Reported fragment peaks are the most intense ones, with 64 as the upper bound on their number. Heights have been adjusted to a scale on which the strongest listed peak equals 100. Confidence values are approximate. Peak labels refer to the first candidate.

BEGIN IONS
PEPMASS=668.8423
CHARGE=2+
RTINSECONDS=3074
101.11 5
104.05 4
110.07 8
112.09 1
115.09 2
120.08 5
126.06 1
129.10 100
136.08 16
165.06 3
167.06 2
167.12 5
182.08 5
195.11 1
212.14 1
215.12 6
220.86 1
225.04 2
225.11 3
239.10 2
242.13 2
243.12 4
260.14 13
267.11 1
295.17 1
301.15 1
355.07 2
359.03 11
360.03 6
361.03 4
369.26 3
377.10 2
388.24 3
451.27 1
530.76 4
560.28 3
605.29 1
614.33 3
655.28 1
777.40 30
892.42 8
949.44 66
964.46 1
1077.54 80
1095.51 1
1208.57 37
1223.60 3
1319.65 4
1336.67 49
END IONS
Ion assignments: a(1) at 101.11, immonium M at 104.05, immonium R-NH3 at 112.09, immonium Y at 136.08, b(2)-H2O at 242.13, b(2)-NH3 at 243.12, b(2) at 260.14, y(2) at 295.17, int KGD at 301.15, b(3) at 388.24, y(3) at 451.27, y(8)-NH3^2 at 530.76, b(5) at 560.28, y(4) at 614.33, y(5) at 777.40, y(6) at 892.42, y(7) at 949.44, y(8) at 1077.54, y(9) at 1208.57, precursor at 1336.67
Putative IDs:
- KMKGDYYRYL (near certain)
Calculated mass: 1335.6645 Da | Mass error: +4.1 ppm | Intensity explained: 64% | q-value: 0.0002

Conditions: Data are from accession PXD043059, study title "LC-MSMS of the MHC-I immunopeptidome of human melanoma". Taxonomy: Homo sapiens. The sample: extract: MHC class I immunoprecipitated peptides. Protease: none. What were the spectra measured on? orbitrap.